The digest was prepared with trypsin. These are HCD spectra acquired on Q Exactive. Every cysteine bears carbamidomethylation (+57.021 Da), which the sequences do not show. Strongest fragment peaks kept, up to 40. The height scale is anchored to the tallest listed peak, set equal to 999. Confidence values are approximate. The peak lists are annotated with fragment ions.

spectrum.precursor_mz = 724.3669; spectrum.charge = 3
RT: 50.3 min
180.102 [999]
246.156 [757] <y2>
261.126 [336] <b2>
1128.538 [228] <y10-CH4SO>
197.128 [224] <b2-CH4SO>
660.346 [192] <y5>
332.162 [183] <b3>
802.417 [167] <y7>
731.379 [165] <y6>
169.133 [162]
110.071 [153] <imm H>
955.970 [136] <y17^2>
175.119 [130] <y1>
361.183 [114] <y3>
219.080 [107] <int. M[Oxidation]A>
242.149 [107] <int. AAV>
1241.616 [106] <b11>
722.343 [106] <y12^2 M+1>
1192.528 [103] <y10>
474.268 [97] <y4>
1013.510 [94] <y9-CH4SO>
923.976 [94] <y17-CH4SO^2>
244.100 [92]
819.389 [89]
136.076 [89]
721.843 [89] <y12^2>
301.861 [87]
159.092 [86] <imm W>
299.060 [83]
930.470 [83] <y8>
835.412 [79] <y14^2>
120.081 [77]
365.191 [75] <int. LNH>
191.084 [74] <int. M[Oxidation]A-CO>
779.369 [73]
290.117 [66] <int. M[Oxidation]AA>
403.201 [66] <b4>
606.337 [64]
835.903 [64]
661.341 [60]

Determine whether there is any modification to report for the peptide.
Affirmative: oxidation on M2 and oxidation on M11.

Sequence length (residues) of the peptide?
Residues: 19.

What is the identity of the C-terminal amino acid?
Arginine, R.

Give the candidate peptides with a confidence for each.
LM[Oxidation]AAVLNHLDM[Oxidation]QAAWLDAR (99%)